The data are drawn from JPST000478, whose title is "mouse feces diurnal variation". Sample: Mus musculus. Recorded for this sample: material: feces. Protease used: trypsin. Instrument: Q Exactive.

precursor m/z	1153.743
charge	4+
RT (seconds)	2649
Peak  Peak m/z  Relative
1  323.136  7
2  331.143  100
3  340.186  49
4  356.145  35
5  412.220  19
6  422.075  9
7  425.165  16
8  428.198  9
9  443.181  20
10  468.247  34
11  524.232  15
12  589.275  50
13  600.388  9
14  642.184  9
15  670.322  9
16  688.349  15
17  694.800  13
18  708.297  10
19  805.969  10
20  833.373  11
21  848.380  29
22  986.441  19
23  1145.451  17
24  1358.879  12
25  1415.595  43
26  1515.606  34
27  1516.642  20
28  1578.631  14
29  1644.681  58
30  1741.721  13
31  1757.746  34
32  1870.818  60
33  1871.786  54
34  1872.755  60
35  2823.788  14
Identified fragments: y5 589.275; y6 688.349; y7 848.380; y12 1515.606; y13 1644.681; y14 1757.746; y15 1870.818; b3 331.143; b4 428.198; b6 670.322; y4-NH3 412.220; b29-NH3^2+ 1741.721; int PIE 340.186; int EPE 356.145; int PIEQ 468.247
Leading candidate: AC(cam)VPIEQC(cam)GC(cam)YHNGVYYEPEESVLIENC(cam)QQHC(cam)VC(cam)QPGK
Assignment confidence: 0.90
Molecular formula: C193H291N55O65S6
Monoisotopic mass: 4610.9480 Da
Source protein: Mucin-2 (Fcgbp, E9Q9C6)
Residues: 1158-1195
Organism: Mus musculus
Order not fixed by the main ion series: A1-V3, I5-E6, Q7-V23, N27-H31, C34-K38